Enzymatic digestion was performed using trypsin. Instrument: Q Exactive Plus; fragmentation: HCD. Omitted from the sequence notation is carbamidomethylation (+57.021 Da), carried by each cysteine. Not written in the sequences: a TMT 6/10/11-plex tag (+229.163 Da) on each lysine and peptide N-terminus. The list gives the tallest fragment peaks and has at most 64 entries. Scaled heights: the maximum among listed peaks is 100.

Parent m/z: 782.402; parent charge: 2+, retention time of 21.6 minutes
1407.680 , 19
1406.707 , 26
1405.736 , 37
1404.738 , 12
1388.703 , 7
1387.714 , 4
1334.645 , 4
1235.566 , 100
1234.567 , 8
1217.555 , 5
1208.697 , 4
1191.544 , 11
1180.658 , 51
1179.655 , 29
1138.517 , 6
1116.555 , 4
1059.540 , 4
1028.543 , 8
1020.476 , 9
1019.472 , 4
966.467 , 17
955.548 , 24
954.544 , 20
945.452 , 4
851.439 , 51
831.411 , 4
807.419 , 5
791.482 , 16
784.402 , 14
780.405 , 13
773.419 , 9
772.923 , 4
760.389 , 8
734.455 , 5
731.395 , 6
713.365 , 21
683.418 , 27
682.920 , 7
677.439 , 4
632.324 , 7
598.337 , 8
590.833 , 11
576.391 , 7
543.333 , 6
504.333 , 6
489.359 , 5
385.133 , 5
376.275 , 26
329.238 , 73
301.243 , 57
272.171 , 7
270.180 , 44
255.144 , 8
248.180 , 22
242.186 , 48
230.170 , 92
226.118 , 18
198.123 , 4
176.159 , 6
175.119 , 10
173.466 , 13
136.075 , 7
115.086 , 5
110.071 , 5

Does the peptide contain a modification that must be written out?
No, nothing to report.

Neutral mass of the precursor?
The neutral mass is 1562.789 Da, from (m/z − 1.00728) × 2.

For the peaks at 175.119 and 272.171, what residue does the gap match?
A difference of 97.052 is observed; it matches proline (P), residue mass 97.053.

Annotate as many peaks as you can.
175.119 = y(1), 272.171 = y(2), 780.405 = y(6), 851.439 = y(7), 966.467 = y(8), 1138.517 = y(10), 1235.566 = y(11), 329.238 = b(1), 598.337 = b(4), 713.365 = b(5), 784.402 = b(6), 255.144 = y(2)-NH3, 1217.555 = y(11)-H2O, 301.243 = a(1), 385.133 = internal PGDD, 136.075 = immonium Y, 230.170 = whole tag

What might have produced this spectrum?
VPGDDAPFYTPR (99%)

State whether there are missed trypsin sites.
None were missed.